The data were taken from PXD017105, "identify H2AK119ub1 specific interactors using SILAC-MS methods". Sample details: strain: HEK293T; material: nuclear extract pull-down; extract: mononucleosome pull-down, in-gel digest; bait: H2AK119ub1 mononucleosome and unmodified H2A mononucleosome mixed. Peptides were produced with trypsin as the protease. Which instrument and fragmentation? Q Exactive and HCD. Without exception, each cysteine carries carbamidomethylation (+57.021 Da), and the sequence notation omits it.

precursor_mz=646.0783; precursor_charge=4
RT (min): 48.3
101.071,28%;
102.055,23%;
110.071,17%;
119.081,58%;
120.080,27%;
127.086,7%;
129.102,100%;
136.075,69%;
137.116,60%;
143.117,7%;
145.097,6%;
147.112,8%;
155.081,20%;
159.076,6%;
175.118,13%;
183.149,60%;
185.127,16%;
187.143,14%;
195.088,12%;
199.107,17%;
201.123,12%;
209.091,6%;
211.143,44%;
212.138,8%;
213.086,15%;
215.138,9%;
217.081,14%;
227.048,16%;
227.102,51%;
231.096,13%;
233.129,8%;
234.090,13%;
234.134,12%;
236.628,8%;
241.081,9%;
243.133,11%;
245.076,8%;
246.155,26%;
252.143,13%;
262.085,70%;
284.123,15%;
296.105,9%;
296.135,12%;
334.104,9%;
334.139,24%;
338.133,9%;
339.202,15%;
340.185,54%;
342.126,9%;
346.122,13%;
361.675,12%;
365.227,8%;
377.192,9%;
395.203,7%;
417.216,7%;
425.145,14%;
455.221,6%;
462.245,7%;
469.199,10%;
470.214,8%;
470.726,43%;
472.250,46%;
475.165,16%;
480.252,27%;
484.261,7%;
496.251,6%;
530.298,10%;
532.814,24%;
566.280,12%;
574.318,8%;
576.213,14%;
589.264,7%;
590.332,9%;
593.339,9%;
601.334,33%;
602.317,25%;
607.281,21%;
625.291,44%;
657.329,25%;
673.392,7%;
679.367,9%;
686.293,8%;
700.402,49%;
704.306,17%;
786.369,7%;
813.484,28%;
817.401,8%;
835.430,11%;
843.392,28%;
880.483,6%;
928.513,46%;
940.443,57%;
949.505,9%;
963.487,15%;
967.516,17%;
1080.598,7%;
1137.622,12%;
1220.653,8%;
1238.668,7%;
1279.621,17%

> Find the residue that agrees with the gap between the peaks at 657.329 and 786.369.
The separation is 129.040, consistent with glutamate (E) at residue mass 129.043.

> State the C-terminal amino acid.
R = arginine.

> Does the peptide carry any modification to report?
No, nothing to report.

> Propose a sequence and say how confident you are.
GHTVTEPIQPLEPELPGEGQPEAR
Confidence in the match: 99%

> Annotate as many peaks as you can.
Q immonium (101.071), E immonium (102.055), H immonium (110.071), y(1) (175.118), b(2) (195.088), y(4)^2+ (236.628), y(2) (246.155), PGE internal (284.123), b(3) (296.135), PIQ internal (339.202), EPI internal (340.185), b(7)^2+ (361.675), b(4)-H2O (377.192), b(4) (395.203), y(4)-NH3 (455.221), PGEGQ internal (469.199), y(9)^2+ (470.726), y(4) (472.250), b(5) (496.251), PLEPE internal (566.280), b(6)-H2O (607.281), b(6) (625.291), y(6) (657.329), PLEPEL internal (679.367), y(7) (786.369), b(8) (835.430), y(8) (843.392), y(9) (940.443), b(9) (963.487), y(12) (1279.621)

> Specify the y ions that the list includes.
y1, y2, y4, y6, y7, y8, y9 and y12.

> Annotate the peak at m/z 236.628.
m/z 236.628, ion y(4)^2+, the last 4 residues (PEAR), charge 2+.